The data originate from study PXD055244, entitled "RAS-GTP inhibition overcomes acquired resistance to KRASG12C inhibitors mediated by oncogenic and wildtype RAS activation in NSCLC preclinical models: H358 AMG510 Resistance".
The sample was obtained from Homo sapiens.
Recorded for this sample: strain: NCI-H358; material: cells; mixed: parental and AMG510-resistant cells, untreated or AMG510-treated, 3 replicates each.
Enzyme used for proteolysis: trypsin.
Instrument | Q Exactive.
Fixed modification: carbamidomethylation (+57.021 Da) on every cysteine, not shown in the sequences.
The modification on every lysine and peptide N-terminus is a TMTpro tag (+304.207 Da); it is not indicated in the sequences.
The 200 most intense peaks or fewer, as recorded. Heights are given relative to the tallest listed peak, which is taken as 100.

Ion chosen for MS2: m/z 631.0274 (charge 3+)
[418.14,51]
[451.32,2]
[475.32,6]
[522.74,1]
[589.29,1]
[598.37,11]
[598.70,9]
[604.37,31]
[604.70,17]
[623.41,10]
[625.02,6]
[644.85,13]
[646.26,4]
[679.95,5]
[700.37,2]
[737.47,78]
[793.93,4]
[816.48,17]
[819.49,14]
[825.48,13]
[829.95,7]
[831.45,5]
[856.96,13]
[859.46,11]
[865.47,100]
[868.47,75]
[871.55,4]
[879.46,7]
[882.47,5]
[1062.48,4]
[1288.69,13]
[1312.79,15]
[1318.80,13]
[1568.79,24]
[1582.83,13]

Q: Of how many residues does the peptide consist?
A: Residues: 10.

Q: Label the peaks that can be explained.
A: 418.14 y2; 646.26 y4; 1288.69 y7; 644.85 y7^2; 475.32 b2; 623.41 b6^2; 679.95 b7^2; 737.47 b8^2; 700.37 y8-NH3^2; 598.37 p-H3PO4^3; 625.02 p-H2O^3; 871.55 int PLKLD; 598.70 p-H3PO4^3 M+1

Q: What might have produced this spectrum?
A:
* GLQPLKLDY(+79.97)R, 95%

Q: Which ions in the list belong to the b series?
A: b2, b6, b7 and b8.

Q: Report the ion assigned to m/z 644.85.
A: The signal at m/z 644.85 corresponds to y7^2, namely the last 7 residues (PLKLDYR), charge 2+.

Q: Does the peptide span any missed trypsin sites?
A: Uncut after K6; total 1.

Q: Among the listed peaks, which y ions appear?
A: y2, y4 and y7.